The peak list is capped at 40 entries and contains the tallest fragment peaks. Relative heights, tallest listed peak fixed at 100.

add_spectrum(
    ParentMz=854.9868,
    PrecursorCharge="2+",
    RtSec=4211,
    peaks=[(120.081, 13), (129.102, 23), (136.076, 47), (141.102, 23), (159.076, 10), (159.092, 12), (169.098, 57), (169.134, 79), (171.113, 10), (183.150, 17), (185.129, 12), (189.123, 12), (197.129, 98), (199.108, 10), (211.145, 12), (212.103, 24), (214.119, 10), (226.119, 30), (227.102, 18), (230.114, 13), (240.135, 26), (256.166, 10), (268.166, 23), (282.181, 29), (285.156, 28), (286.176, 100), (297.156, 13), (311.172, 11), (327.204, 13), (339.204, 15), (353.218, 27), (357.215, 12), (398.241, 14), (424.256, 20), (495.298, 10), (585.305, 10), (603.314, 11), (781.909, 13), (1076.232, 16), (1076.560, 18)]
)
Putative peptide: IAAAAPVAYTAPAIAAPVA, very likely, 90%
Modifications: none | Elemental formula: C80H129N19O22 | Calculated monoisotopic mass: 1707.9560 Da | Mass error: +1.8 ppm | Precursor neutral mass: 1707.959 Da
Peak annotations: imm. Y 136.076; y2-H2O 171.113; b2 185.129; y2 189.123; internal AAA 214.119; internal AAP 240.135; b3 256.166; y3-H2O 268.166; internal PAI 282.181; internal AAAA 285.156; y3 286.176; internal AAAP 311.172; b4 327.204; y4-H2O 339.204; internal APAI 353.218; y4 357.215; b5 398.241; internal PAIAA 424.256; b6 495.298; internal PVAYTA 603.314

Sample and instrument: Taxonomy: Hermetia illucens. The sample: material: whole larvae; time: fifth-instar larvae, 24 h after challenge; treatment: untreated control; extract: 8 M urea lysate, ultrafiltration filtrate (peptides). The spectra come from peptides that were not subjected to protease digestion. Fragmentation: HCD; instrument: Q Exactive HF-X.